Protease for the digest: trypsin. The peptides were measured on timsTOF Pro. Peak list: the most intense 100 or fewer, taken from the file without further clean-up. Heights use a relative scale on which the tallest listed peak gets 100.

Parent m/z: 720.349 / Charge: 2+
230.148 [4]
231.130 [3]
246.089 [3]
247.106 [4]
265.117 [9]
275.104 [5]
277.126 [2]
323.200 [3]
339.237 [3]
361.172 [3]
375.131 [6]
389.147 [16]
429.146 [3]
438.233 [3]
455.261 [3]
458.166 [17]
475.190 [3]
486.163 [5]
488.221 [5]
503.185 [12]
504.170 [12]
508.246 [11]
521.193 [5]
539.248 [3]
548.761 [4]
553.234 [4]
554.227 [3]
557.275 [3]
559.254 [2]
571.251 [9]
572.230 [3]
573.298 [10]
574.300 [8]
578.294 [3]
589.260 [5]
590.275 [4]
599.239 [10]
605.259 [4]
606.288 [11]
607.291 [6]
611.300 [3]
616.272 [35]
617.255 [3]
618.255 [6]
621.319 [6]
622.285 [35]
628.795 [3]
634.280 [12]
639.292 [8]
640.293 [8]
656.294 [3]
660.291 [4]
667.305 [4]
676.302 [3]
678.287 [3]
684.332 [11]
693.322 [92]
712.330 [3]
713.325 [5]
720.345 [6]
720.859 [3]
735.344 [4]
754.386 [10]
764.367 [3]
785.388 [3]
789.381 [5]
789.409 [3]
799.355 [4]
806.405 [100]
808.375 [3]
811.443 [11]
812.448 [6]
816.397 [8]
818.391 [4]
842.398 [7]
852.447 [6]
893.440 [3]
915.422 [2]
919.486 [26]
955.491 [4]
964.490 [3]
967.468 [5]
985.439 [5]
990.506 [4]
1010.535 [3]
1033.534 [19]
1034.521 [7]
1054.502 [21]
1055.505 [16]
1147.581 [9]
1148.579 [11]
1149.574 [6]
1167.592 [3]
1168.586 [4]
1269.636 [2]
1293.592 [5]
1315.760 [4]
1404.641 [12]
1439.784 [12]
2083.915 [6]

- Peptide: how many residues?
  Residues: 12.

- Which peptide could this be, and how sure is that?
  EYNNLLANMETK
Confidence: very strong
Close rivals: none close

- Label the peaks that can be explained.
  y7 = 806.41, y6 = 693.32, b5-H2O = 616.27, y5 = 622.29, y8 = 919.49, y9 = 1033.53, b3-H2O = 389.15, b5 = 634.28, b4-H2O = 503.19, b4-NH3 = 504.17, y10 isotope = 1148.58, a5 = 606.29, y4 = 508.25, a2 = 265.12, y10 = 1147.58, a5 isotope = 607.29, parent++ = 720.35, int(NME) = 375.13, y10 2nd isotope = 1149.57, b4 = 521.19, y7-NH3 = 789.38, b2-H2O = 275.10, b11 = 1293.59, y5-NH3 = 605.26, b7 = 818.39, y2-H2O = 230.15, int(NM) = 246.09, int(NNLL) = 455.26, y6-NH3 = 676.30, y2-NH3 = 231.13, b5-NH3 = 617.26, b8-NH3 = 915.42
Apparently also in the isolation window: AVTISDVITSM[+15.9949]ASK (2+), giving y5 = 539.25, y6 = 640.29, y8 = 852.45, y9 = 967.47, y10 = 1054.50, y11 = 1167.59